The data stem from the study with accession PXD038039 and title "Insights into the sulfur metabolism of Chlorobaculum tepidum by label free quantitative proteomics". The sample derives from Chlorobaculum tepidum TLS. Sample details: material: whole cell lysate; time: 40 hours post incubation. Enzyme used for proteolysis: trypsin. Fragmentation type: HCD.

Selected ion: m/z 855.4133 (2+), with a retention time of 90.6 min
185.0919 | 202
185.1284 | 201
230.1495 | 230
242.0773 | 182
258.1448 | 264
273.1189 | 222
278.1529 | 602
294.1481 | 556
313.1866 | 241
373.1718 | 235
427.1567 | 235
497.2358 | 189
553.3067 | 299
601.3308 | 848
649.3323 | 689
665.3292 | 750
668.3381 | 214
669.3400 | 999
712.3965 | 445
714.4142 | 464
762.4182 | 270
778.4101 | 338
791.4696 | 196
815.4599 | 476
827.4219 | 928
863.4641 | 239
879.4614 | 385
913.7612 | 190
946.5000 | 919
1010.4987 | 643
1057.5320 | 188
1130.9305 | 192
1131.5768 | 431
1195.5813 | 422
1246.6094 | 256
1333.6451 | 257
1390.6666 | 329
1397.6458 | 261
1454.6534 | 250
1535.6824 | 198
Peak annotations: [(230.1495, "y2-CH4SO"), (258.1448, "int. LGS"), (273.1189, "int. GNT"), (294.1481, "y2"), (313.1866, "b4"), (373.1718, "int. LGSD"), (497.2358, "b6-H2O"), (601.3308, "y6-CH4SO"), (665.3292, "y6"), (714.4142, "y7-CH4SO"), (778.4101, "y7"), (815.4599, "y8-CH4SO"), (879.4614, "y8"), (946.5000, "y9-CH4SO"), (1010.4987, "y9"), (1131.5768, "y11-CH4SO"), (1195.5813, "y11"), (1246.6094, "y12-CH4SO"), (1333.6451, "y13-CH4SO"), (1390.6666, "y14-CH4SO"), (1397.6458, "y13"), (1454.6534, "y14")]
Assignment: AALGSDGQMTLGNTVM[Oxidation]K
Confidence: more likely than not
Other possibilities: AALGSDGQM[Oxidation]TLGNTVMK [less likely]
The fragments leave the site open.
Organism: Chlorobaculum tepidum